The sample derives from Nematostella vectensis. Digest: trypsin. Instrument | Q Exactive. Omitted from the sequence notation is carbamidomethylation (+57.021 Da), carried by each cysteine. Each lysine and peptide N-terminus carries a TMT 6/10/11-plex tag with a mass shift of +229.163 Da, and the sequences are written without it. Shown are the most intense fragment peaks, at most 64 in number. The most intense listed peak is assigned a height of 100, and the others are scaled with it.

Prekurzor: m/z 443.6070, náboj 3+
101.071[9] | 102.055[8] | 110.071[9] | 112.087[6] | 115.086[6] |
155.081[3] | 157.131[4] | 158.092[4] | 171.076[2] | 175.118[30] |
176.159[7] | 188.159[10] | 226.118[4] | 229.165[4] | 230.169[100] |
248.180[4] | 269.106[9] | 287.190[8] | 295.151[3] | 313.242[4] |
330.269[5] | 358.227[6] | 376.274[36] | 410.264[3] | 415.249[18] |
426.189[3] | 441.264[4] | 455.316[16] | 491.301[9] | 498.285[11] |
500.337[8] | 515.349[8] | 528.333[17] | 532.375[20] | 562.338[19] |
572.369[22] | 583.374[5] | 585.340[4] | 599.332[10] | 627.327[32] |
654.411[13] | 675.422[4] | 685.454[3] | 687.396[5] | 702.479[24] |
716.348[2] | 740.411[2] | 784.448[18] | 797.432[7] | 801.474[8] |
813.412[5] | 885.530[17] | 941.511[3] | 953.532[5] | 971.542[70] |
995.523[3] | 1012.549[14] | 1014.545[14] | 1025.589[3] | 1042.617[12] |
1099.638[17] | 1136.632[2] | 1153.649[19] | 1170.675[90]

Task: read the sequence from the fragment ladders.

The 3+ precursor at m/z 443.6070 corresponds to a neutral mass of 1327.799 Da.

y series from the C-terminal end, starting value H2O + H+ (19.018):
y1 376.274: +357.256 = K(+229.16)
y2 532.375: +156.101 = R
y4 702.479: +170.104 = possibly A + V, or G + L/I
y? 1042.617: +340.138 = a gap that this step does not resolve
MH+ exceeds the last y ion by 286.19, corresponding to G with the terminal +229.16

b ladder, starting at 1.007 for a proton, read from the N-terminus:
b1 287.190: +286.183 = G with the terminal +229.16
b3 441.264: +154.074 = possibly G + P
b4 498.285: +57.021 = G
b5 627.327: +129.042 = E
b6 740.411: +113.084 = L/I
b7 797.432: +57.021 = G
b8 953.532: +156.100 = R
Gap between the last b ion and the whole peptide (MH+, less water): 357.26 = K(+229.16)

Partial sequence: G[154.074]GELGRK. Mass does not tell L from I, so L stands for either.

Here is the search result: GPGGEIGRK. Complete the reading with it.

PG weighs 154.074, for the gap of 154.074.
Whole peptide: calculated 1327.798 Da, measured 1327.799.

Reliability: 0.99
Assignments: Imm-E = 102.055, Imm-R-NH3 = 112.087, cleaved tag = 230.169, b1 = 287.190, y1 = 376.274, b3 = 441.264, b4 = 498.285, y2-NH3 = 515.349, y2 = 532.375, y3-NH3 = 572.369, a5 = 599.332, b5 = 627.327, y4-NH3 = 685.454, y4 = 702.479, b6 = 740.411, b7 = 797.432, b8 = 953.532, y8-NH3 = 1025.589, y8 = 1042.617